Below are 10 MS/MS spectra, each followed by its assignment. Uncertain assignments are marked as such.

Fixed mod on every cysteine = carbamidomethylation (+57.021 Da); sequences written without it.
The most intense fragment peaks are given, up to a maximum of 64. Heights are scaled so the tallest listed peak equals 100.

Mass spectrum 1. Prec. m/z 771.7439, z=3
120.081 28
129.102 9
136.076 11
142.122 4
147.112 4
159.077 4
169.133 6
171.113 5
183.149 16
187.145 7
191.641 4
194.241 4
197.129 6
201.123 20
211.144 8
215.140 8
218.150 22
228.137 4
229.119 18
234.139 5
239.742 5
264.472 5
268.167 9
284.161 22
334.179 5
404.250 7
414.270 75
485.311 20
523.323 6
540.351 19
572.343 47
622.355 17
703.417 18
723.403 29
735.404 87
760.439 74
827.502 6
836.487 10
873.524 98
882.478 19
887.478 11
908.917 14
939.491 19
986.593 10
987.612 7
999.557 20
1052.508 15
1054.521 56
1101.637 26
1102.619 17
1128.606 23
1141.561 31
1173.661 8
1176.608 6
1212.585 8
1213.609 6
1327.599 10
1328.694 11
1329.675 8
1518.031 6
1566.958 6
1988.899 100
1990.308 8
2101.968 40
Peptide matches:
1) KANLLYGIIDASN(deam)GFYSAPVAK (prob. 99%)
PTMs: deamidation on N13 | Share of listed intensity explained: 63% | Backbone bonds with an ion: 16 of 21 | Stretches of unproven order: K1-L5, P19-V20
Peak identities:
120.081 28 imm. F
129.102 9 y1-H2O
136.076 11 imm. Y
142.122 4 n/a
147.112 4 y1
159.077 4 int(AS)
169.133 6 int(PV-CO)
171.113 5 int(GI)
183.149 16 n/a
187.145 7 n/a
191.641 4 n/a
194.241 4 n/a
197.129 6 int(PV)
201.123 20 y2-NH3
211.144 8 n/a
215.140 8 n/a
218.150 22 y2
228.137 4 int(NL)
229.119 18 int(ID)
234.139 5 n/a
239.742 5 n/a
264.472 5 n/a
268.167 9 int(APV)
284.161 22 n/a
334.179 5 int(LYG)
404.250 7 n/a
414.270 75 y4
485.311 20 y5
523.323 6 b5-NH3
540.351 19 b5
572.343 47 y6
622.355 17 n/a
703.417 18 b6
723.403 29 n/a
735.404 87 y7
760.439 74 b7
827.502 6 n/a
836.487 10 n/a
873.524 98 b8
882.478 19 y8
887.478 11 n/a
908.917 14 n/a
939.491 19 y9
986.593 10 b9
987.612 7 n/a
999.557 20 n/a
1052.508 15 n/a
1054.521 56 y10
1101.637 26 b10
1102.619 17 n/a
1128.606 23 n/a
1141.561 31 y11
1173.661 8 n/a
1176.608 6 n/a
1212.585 8 y12
1213.609 6 n/a
1327.599 10 y13
1328.694 11 n/a
1329.675 8 n/a
1518.031 6 n/a
1566.958 6 n/a
1988.899 100 n/a
1990.308 8 n/a
2101.968 40 n/a

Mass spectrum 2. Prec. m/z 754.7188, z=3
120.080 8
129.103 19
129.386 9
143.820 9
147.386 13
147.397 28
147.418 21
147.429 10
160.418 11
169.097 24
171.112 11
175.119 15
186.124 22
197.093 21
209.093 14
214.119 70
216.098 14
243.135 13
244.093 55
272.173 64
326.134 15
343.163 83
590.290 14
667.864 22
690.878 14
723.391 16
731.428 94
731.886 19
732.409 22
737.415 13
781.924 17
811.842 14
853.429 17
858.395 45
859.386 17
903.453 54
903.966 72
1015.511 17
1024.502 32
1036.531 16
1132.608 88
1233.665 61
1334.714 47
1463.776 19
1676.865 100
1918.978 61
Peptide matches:
1) VNELEDVQTTGSKEPALFQR with an M+1 precursor (prob. 99%)
PTMs: none | Share of listed intensity explained: 65% | Backbone bonds with an ion: 10 of 19 | Stretches of unproven order: V1-N2, D6-V7, G11-E14, P15-Q19
Peak identities:
120.080 8 imm. F
129.103 19 n/a
129.386 9 n/a
143.820 9 n/a
147.386 13 n/a
147.397 28 n/a
147.418 21 n/a
147.429 10 n/a
160.418 11 n/a
169.097 24 int(PA)
171.112 11 n/a
175.119 15 y1
186.124 22 a2
197.093 21 b2-NH3
209.093 14 n/a
214.119 70 b2
216.098 14 int(NE-CO)
243.135 13 int(EL)
244.093 55 int(NE)
272.173 64 n/a
326.134 15 b3-NH3
343.163 83 b3
590.290 14 n/a
667.864 22 y12++
690.878 14 n/a
723.391 16 n/a
731.428 94 y6
731.886 19 y13++
732.409 22 n/a
737.415 13 n/a
781.924 17 n/a
811.842 14 n/a
853.429 17 n/a
858.395 45 n/a
859.386 17 n/a
903.453 54 y16++
903.966 72 n/a
1015.511 17 y18-H2O++
1024.502 32 y18++
1036.531 16 n/a
1132.608 88 y10
1233.665 61 y11
1334.714 47 y12
1463.776 19 n/a
1676.865 100 y15
1918.978 61 y17

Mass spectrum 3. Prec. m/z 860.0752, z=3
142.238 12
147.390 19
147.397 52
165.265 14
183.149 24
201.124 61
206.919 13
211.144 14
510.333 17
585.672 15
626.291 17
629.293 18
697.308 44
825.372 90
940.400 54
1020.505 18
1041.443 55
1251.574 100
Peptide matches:
1) EVSDATQKPEELPLTN(deam)QYGMGGGR (prob. 60%)
Peak identities:
142.238 12 n/a
147.390 19 n/a
147.397 52 n/a
165.265 14 n/a
183.149 24 int(LP-CO)
201.124 61 a2
206.919 13 n/a
211.144 14 int(LP)
510.333 17 n/a
585.672 15 n/a
626.291 17 y12++
629.293 18 n/a
697.308 44 y7
825.372 90 y8
940.400 54 y9
1020.505 18 n/a
1041.443 55 y10
1251.574 100 y12

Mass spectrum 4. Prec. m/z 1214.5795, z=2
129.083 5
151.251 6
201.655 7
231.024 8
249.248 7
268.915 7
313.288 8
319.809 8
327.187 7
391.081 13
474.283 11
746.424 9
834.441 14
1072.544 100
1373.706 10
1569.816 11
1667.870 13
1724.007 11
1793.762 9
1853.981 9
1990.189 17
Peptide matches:
1) TN(deam)EETEGPPVSTIPGTVEDWLR (prob. 60%)
Peak identities:
129.083 5 n/a
151.251 6 n/a
201.655 7 n/a
231.024 8 n/a
249.248 7 n/a
268.915 7 n/a
313.288 8 n/a
319.809 8 n/a
327.187 7 n/a
391.081 13 n/a
474.283 11 y3
746.424 9 n/a
834.441 14 n/a
1072.544 100 y9
1373.706 10 y12
1569.816 11 y14
1667.870 13 n/a
1724.007 11 n/a
1793.762 9 n/a
1853.981 9 n/a
1990.189 17 n/a

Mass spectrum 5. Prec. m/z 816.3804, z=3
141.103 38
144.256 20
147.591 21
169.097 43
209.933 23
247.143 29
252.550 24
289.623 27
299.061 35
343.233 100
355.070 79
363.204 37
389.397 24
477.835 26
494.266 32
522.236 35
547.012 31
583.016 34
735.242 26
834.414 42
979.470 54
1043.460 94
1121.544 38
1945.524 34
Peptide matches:
1) APPPPPYNPTQENPSSDYTVM(ox)K with an M+1 precursor (prob. 60%)
Peak identities:
141.103 38 a2
144.256 20 n/a
147.591 21 n/a
169.097 43 b2
209.933 23 n/a
247.143 29 n/a
252.550 24 n/a
289.623 27 n/a
299.061 35 n/a
343.233 100 n/a
355.070 79 n/a
363.204 37 b4
389.397 24 n/a
477.835 26 n/a
494.266 32 y4
522.236 35 y9++
547.012 31 n/a
583.016 34 n/a
735.242 26 n/a
834.414 42 b8
979.470 54 y9-CH4SO
1043.460 94 y9
1121.544 38 n/a
1945.524 34 n/a

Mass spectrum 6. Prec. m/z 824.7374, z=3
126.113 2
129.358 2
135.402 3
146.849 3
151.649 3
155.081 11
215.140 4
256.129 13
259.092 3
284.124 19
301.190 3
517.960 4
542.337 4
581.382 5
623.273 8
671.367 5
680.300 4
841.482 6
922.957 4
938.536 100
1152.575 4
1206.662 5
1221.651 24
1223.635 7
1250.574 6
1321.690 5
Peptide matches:
1) GDLGPMGPPGGQGEPGEPGIEGLAGPK with an M+1 precursor (prob. 60%)
Peak identities:
126.113 2 n/a
129.358 2 n/a
135.402 3 n/a
146.849 3 n/a
151.649 3 n/a
155.081 11 int(GP)
215.140 4 n/a
256.129 13 n/a
259.092 3 n/a
284.124 19 int(GEP)
301.190 3 y3
517.960 4 n/a
542.337 4 y6
581.382 5 n/a
623.273 8 n/a
671.367 5 y7
680.300 4 n/a
841.482 6 y9
922.957 4 n/a
938.536 100 y10
1152.575 4 n/a
1206.662 5 n/a
1221.651 24 y13
1223.635 7 n/a
1250.574 6 b14
1321.690 5 n/a

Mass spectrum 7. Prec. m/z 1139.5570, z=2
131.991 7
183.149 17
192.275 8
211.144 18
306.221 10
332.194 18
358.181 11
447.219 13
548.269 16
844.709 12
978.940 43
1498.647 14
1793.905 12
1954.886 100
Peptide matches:
1) LPLPPYVANYDLNMETN(deam)GQK (prob. 90%)
PTMs: deamidation on N17 | Share of listed intensity explained: 69% | Backbone bonds with an ion: 6 of 19 | Stretches of unproven order: L1-P2, P4-V7, A8-E15, G18-K20
Peak identities:
131.991 7 n/a
183.149 17 a2
192.275 8 n/a
211.144 18 b2
306.221 10 b3-H2O
332.194 18 y3
358.181 11 n/a
447.219 13 y4
548.269 16 y5
844.709 12 n/a
978.940 43 n/a
1498.647 14 y13
1793.905 12 n/a
1954.886 100 y17

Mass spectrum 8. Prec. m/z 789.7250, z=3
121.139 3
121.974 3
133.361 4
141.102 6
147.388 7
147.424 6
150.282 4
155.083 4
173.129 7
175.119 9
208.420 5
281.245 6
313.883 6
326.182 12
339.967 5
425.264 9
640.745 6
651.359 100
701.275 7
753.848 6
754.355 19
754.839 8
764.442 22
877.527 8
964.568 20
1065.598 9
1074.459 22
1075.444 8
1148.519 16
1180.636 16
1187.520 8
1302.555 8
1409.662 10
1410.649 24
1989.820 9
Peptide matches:
1) VIRDECN(deam)GELDTSLLPEHLR (prob. 75%)
Peak identities:
121.139 3 n/a
121.974 3 n/a
133.361 4 n/a
141.102 6 n/a
147.388 7 n/a
147.424 6 n/a
150.282 4 n/a
155.083 4 n/a
173.129 7 n/a
175.119 9 y1
208.420 5 n/a
281.245 6 n/a
313.883 6 n/a
326.182 12 y5++
339.967 5 n/a
425.264 9 y3
640.745 6 n/a
651.359 100 y5
701.275 7 n/a
753.848 6 n/a
754.355 19 n/a
754.839 8 n/a
764.442 22 y6
877.527 8 y7
964.568 20 y8
1065.598 9 y9
1074.459 22 b9
1075.444 8 n/a
1148.519 16 n/a
1180.636 16 y10
1187.520 8 b10
1302.555 8 b11
1409.662 10 n/a
1410.649 24 n/a
1989.820 9 n/a

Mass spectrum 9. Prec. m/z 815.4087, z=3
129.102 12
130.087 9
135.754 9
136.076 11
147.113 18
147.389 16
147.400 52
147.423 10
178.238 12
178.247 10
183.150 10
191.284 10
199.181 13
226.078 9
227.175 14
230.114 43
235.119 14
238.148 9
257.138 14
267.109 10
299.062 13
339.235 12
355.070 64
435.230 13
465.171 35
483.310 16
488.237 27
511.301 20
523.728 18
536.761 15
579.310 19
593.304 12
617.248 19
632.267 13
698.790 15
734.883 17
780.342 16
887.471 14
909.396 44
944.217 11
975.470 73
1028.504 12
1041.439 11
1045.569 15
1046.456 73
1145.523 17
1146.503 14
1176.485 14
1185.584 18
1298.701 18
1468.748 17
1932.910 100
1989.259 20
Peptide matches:
1) LLFHPHDDPLLVHEFEDNQK with an M+1 precursor (prob. 99%)
PTMs: none | Share of listed intensity explained: 56% | Backbone bonds with an ion: 10 of 19 | Stretches of unproven order: F3-H4, P5-D8, F15-Q19
Peak identities:
129.102 12 y1-H2O
130.087 9 y1-NH3
135.754 9 n/a
136.076 11 n/a
147.113 18 y1
147.389 16 n/a
147.400 52 n/a
147.423 10 n/a
178.238 12 n/a
178.247 10 n/a
183.150 10 n/a
191.284 10 n/a
199.181 13 a2
226.078 9 n/a
227.175 14 b2
230.114 43 n/a
235.119 14 int(HP)
238.148 9 n/a
257.138 14 n/a
267.109 10 int(HE)
299.062 13 n/a
339.235 12 n/a
355.070 64 n/a
435.230 13 n/a
465.171 35 int(PHDD)
483.310 16 a4
488.237 27 b8++
511.301 20 b4
523.728 18 y8++
536.761 15 b9++
579.310 19 n/a
593.304 12 b10++
617.248 19 n/a
632.267 13 n/a
698.790 15 n/a
734.883 17 y12++
780.342 16 y6
887.471 14 n/a
909.396 44 y7
944.217 11 n/a
975.470 73 b8
1028.504 12 n/a
1041.439 11 n/a
1045.569 15 n/a
1046.456 73 y8
1145.523 17 y9
1146.503 14 n/a
1176.485 14 n/a
1185.584 18 b10
1298.701 18 b11
1468.748 17 y12
1932.910 100 y16
1989.259 20 n/a

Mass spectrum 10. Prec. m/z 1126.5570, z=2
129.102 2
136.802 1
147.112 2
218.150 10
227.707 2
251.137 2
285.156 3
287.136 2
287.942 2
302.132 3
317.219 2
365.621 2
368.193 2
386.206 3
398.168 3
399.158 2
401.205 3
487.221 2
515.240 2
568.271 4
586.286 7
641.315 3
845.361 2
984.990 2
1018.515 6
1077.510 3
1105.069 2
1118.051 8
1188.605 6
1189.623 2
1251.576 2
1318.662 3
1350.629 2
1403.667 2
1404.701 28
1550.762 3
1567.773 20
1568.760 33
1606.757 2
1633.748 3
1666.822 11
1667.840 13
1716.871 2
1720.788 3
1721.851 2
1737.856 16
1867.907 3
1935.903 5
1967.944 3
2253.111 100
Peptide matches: unknown

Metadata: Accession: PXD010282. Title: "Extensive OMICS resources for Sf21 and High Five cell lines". Organisms in this study: Spodoptera frugiperda and Trichoplusia ni. Enzyme: trypsin. Processing: isotope clusters collapsed and converted to charge 1; other peaks left as measured.